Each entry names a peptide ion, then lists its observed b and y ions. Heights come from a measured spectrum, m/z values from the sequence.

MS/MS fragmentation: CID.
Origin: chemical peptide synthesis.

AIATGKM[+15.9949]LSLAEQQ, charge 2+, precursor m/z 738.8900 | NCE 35
256.166 : 4% b3
275.135 : 15% y2
357.213 : 7% b4
404.178 : 17% y3
414.235 : 2% b5
475.215 : 59% y4
537.305 : 11% b11^2
542.330 : 4% b6
588.299 : 31% y5
601.826 : 24% b12^2
611.311 : 39% y11^2
646.829 : 35% y12^2
665.855 : 52% b13^2
675.331 : 44% y6
689.365 : 7% b7
703.371 : 11% y13^2
788.415 : 4% y7
802.449 : 39% b8
889.481 : 35% b9
935.450 : 4% y8
1002.565 : 100% b10
1063.545 : 4% y9
1073.602 : 76% b11
1120.567 : 6% y10
1202.645 : 46% b12
1221.614 : 7% y11
1330.703 : 17% b13

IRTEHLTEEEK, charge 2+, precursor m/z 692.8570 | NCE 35
270.192 : 7% b2
276.155 : 31% y2
319.174 : 6% b5^2
371.240 : 7% b3
374.690 : 2% y6^2
375.716 : 4% b6^2
405.198 : 11% y3
426.240 : 8% b7^2
443.219 : 1% y7^2
490.762 : 11% b8^2
500.283 : 47% b4
507.741 : 3% y8^2
534.241 : 24% y4
555.283 : 46% b9^2
558.264 : 4% y9^2
619.804 : 100% b10^2
635.288 : 49% y5
636.315 : 20% y10^2
637.342 : 44% b5
748.372 : 26% y6
750.426 : 72% b6
851.473 : 30% b7
885.431 : 34% y7
980.516 : 52% b8
1014.474 : 4% y8
1109.559 : 86% b9
1115.521 : 23% y9
1238.601 : 39% b10

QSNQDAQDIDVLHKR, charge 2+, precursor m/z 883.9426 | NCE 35
440.273 : 25% y3
553.357 : 25% y4
597.833 : 38% y10^2
652.425 : 100% y5
767.452 : 25% y6
776.397 : 25% y13^2
819.913 : 12% y14^2
995.563 : 25% y8
1115.460 : 12% b10
1194.659 : 38% y10

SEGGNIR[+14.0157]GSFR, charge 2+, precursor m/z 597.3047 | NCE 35
175.119 : 2% y1
217.082 : 3% b2
274.103 : 1% b3
322.187 : 2% y2
375.224 : 2% y6^2
409.219 : 3% y3
432.246 : 1% y7^2
445.168 : 1% b5
466.241 : 22% y4
489.267 : 100% y9^2
553.789 : 2% y10^2
558.252 : 3% b6
728.369 : 5% b7
785.390 : 1% b8
872.422 : 3% b9
1019.490 : 11% b10

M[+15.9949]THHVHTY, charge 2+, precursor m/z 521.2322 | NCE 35
182.081 : 20% y1
283.129 : 100% y2
328.661 : 10% y5^2
380.171 : 70% b6^2
386.149 : 40% b3
397.191 : 60% y6^2
420.188 : 40% y3
430.695 : 90% b7^2
622.277 : 50% b5
656.315 : 20% y5
759.336 : 80% b6

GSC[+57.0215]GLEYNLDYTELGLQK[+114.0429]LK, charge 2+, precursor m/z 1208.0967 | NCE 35
362.113 : 1% b4
475.197 : 4% b5
502.335 : 25% y3
604.240 : 8% b6
630.393 : 18% y4
653.872 : 11% y10^2
743.477 : 14% y5
767.303 : 16% b7
767.927 : 6% y12^2
800.499 : 100% y6
881.346 : 6% b8
906.481 : 3% y14^2
913.583 : 61% y7
971.002 : 11% y15^2
994.430 : 17% b9
1027.544 : 7% y16^2
1042.625 : 49% y8
1056.055 : 19% y17^2
1078.502 : 4% b18^2
1109.457 : 28% b10
1135.044 : 10% b19^2
1136.070 : 11% y18^2
1143.673 : 81% y9
1179.586 : 6% y19^2
1272.520 : 10% b11
1306.737 : 65% y10
1373.568 : 7% b12
1421.763 : 86% y11
1502.610 : 15% b13
1534.848 : 51% y12
1615.694 : 17% b14
1648.891 : 69% y13
1672.716 : 4% b15
1785.800 : 8% b16
1811.954 : 44% y14
1913.859 : 7% b17
1940.996 : 18% y15

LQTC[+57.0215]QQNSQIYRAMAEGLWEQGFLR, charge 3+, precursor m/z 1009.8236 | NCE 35
288.203 : 2% y2
343.198 : 1% b3
435.271 : 5% y3
492.293 : 15% y4
503.228 : 2% b4
524.782 : 1% y8^2
553.293 : 1% y9^2
617.814 : 1% y10^2
620.352 : 19% y5
631.287 : 3% b5
653.333 : 2% y11^2
718.853 : 3% y12^2
749.394 : 37% y6
754.372 : 2% y13^2
759.345 : 6% b6
760.867 : 6% b12^2
796.386 : 12% b13^2
832.422 : 29% y14^2
861.906 : 12% b14^2
873.388 : 5% b7
897.425 : 19% b15^2
913.954 : 37% y15^2
935.473 : 85% y7
960.420 : 10% b8
961.946 : 35% b16^2
970.496 : 22% y16^2
990.457 : 22% b17^2
1034.525 : 10% y17^2
1046.999 : 26% b18^2
1048.557 : 33% y8
1078.041 : 7% y18^2
1088.479 : 3% b9
1105.579 : 48% y9
1135.063 : 9% y19^2
1140.038 : 23% b19^2
1199.092 : 8% y20^2
1201.563 : 6% b10
1204.560 : 16% b20^2
1234.621 : 24% y10
1268.589 : 10% b21^2
1297.100 : 9% b22^2
1305.659 : 29% y11
1343.137 : 31% y22^2
1364.626 : 2% b11
1370.634 : 6% b23^2
1393.661 : 100% y23^2
1427.176 : 2% b24^2
1436.699 : 6% y12
1457.690 : 1% y24^2
1507.736 : 3% y13
1520.727 : 2% b12
1591.765 : 2% b13